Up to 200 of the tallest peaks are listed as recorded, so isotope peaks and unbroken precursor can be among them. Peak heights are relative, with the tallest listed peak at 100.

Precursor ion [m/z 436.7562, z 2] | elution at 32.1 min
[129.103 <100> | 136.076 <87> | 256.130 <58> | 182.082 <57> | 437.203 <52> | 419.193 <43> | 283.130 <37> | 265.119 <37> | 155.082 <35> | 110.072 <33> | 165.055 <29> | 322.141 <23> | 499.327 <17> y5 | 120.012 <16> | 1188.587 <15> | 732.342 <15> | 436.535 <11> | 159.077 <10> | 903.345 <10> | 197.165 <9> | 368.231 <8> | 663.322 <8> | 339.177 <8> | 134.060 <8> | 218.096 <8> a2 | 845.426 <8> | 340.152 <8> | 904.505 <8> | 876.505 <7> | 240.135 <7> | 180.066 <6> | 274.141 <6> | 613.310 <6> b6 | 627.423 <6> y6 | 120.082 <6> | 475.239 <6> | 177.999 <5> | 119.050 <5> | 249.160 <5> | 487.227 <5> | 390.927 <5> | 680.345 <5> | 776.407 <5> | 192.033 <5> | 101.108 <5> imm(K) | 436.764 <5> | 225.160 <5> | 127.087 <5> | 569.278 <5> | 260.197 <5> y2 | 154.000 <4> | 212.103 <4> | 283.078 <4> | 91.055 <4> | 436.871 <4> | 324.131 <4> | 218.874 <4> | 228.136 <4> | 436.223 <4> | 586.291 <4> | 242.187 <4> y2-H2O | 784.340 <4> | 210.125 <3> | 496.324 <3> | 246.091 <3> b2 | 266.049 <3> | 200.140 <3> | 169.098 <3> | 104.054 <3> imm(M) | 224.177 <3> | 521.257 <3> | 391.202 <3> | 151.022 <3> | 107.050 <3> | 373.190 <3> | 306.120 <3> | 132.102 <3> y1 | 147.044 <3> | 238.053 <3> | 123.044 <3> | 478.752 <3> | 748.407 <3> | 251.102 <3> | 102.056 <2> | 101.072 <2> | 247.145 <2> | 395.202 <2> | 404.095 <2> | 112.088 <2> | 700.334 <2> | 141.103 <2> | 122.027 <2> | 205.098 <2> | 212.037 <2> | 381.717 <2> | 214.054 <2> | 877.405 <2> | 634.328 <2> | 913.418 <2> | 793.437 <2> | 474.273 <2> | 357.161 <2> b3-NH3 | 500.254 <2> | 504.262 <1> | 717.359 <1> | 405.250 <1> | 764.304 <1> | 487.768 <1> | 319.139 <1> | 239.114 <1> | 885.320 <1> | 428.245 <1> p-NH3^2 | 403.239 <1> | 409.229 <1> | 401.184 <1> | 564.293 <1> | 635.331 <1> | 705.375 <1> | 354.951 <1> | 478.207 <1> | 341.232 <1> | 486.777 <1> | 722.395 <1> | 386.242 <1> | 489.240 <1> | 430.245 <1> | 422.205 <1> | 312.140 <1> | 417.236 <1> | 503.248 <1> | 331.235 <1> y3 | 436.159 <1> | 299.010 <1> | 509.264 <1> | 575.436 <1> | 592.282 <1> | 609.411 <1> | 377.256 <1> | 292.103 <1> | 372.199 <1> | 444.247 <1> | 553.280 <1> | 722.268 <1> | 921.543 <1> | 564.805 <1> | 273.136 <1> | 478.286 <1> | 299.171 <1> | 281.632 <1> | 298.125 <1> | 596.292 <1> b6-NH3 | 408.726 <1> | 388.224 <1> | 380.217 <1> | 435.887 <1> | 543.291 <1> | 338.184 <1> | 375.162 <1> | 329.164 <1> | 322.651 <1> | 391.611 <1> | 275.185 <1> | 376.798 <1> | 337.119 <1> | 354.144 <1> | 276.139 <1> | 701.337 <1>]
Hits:
1. NMKPAAKL (0.70)
2. none of these (0.30)
Neutral mass: 871.498 Da

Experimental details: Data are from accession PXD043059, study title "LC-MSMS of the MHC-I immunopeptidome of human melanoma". The analysed material came from Homo sapiens. Recorded for this sample: extract: MHC class I immunoprecipitated peptides. The samples were not digested with a protease. Spectra were acquired on orbitrap.